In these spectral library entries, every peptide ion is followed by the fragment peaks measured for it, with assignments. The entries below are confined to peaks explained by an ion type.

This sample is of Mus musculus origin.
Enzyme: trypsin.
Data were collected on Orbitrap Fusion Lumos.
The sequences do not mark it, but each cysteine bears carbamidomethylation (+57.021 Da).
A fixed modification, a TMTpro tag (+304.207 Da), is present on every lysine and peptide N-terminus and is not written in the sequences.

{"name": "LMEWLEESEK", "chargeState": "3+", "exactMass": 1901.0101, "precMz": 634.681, "peaks": {"102.0554": [289, "imm. E"], "159.0930": [819, "imm. W"], "305.2170": [217, "cleaved tag"], "418.3013": [324, "b1+"], "451.3210": [612, "y1+"], "549.3414": [224, "b2+"], "667.3984": [309, "y3+"], "678.3846": [999, "b3+"], "836.4709": [353, "a4+"], "864.4683": [570, "b4+"]}}
ID confidence: 99%

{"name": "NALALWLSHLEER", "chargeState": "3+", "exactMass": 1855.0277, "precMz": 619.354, "peaks": {"102.0554": [638, "imm. E"], "110.0717": [286, "imm. H"], "159.0923": [874, "imm. W"], "175.1198": [182, "y1+"], "304.1640": [192, "y2+"], "305.2150": [199, "cleaved tag"], "419.2581": [198, "b1+"], "490.2966": [620, "b2+"], "546.2899": [199, "y4+"], "603.3816": [538, "b3+"], "674.4186": [999, "b4+"], "683.3524": [191, "y5+"], "770.3815": [568, "y6+"], "787.5048": [515, "b5+"], "883.4659": [386, "y7+"], "1069.5452": [279, "y8+"]}}
ID confidence: 99%